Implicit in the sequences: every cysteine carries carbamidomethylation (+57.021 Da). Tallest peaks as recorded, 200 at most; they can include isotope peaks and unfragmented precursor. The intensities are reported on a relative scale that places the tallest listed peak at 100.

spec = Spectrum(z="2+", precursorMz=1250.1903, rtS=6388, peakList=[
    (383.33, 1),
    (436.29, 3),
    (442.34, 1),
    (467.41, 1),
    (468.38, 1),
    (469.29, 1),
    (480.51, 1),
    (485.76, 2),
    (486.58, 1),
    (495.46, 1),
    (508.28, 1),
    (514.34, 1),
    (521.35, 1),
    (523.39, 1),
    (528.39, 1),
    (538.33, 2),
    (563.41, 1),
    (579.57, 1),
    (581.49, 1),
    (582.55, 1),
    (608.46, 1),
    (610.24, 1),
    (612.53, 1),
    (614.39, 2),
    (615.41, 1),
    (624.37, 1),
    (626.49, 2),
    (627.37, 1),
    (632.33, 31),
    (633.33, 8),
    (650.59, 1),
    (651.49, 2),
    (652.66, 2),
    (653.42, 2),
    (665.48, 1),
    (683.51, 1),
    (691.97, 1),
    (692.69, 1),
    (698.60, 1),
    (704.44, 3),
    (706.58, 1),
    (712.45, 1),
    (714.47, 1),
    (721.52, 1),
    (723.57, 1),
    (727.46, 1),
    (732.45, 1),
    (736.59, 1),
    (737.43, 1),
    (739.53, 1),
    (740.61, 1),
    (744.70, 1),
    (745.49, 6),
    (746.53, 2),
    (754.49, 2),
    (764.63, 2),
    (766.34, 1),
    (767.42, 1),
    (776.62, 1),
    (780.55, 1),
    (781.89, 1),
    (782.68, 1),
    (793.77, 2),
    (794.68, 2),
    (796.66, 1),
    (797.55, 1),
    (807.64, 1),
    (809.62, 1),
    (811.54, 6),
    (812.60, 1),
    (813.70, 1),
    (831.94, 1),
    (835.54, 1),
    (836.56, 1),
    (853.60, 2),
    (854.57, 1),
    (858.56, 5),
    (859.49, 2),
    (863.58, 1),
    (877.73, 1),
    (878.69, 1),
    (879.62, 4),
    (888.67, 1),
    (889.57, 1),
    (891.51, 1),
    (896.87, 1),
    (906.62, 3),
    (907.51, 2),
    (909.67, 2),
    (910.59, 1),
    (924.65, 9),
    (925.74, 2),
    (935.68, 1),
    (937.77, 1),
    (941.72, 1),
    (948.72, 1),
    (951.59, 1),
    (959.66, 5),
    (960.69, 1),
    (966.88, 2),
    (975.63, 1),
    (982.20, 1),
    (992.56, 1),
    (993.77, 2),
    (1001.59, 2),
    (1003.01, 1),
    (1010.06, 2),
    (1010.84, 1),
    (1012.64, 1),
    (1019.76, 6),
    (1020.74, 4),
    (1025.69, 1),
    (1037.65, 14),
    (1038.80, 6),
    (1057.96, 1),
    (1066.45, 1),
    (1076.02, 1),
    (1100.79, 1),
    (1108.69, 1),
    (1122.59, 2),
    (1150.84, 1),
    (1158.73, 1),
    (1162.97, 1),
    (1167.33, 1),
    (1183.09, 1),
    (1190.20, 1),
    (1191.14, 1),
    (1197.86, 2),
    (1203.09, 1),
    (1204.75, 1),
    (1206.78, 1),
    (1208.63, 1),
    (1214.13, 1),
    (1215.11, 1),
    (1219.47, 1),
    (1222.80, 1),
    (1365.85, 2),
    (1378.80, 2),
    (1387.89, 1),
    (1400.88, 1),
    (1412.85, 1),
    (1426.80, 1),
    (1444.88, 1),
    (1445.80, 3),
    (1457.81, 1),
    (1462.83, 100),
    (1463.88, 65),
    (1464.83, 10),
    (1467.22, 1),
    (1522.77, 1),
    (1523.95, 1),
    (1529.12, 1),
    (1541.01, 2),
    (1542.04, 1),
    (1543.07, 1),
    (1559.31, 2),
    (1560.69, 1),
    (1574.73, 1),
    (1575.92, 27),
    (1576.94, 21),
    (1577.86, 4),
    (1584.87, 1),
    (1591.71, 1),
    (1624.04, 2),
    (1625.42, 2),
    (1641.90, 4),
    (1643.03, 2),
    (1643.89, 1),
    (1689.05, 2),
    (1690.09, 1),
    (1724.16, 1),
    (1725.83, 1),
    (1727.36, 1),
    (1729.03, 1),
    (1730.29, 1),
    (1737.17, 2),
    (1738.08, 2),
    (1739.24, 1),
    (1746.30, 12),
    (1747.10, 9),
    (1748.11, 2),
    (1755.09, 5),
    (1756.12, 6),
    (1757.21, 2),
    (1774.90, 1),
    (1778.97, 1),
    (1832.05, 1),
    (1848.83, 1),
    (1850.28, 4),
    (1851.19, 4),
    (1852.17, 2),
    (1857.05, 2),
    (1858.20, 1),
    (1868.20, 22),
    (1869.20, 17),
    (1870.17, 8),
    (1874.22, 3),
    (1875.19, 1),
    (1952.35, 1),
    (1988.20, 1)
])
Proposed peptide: LLAASGLQGLLPNEYTLLPVSSDK
Confidence in the match: firm, 99%
Modified residues: none
Formula: C113H187N27O36
Theoretical neutral mass: 2498.3632 Da
Error: +1.1 ppm
Explained intensity: 62%
Bond coverage: 10 of 23
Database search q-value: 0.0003
Explained peaks: y4 at 436.29, b7 at 626.49, b7 iso1 at 627.37, y6 at 632.33, y6 iso1 at 633.33, y7 at 745.49, y7 iso1 at 746.53, b9 at 811.54, b9 iso1 at 812.60, y8 at 858.56, y8 iso1 at 859.49, b10-H2O at 906.62, b10-H2O iso1 at 907.51, b10 at 924.65, b10 iso1 at 925.74, y9 at 959.66, y9 iso1 at 960.69, b11-H2O at 1019.76, b11 at 1037.65, b11 iso1 at 1038.80, y10 at 1122.59, y13-NH3 at 1445.80, y13 at 1462.83, y13 iso1 at 1463.88, y14 at 1575.92, y14 iso1 at 1576.94, b16 at 1641.90, b16 iso1 at 1643.03, y15 at 1689.05, y15 iso1 at 1690.09, b17 at 1755.09, b17 iso1 at 1756.12, b18 at 1868.20, b18 iso1 at 1869.20

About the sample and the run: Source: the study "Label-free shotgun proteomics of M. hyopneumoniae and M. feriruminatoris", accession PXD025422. Organisms in this study: Mesomycoplasma hyopneumoniae 232 and Mycoplasma feriruminatoris. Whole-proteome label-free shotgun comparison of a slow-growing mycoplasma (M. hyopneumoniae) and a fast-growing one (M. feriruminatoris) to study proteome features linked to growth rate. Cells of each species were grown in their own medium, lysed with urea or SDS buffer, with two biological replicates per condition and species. Experimental condition: strain: 232; material: cells; medium: Hayflick medium without glucose with 0.5% sodium pyruvate; time: 48 h growth. Digestion protease: trypsin. Fragment spectra were generated by CID and measured on LTQ Orbitrap Velos. The fragment scans are low resolution (about ±0.5 m/z).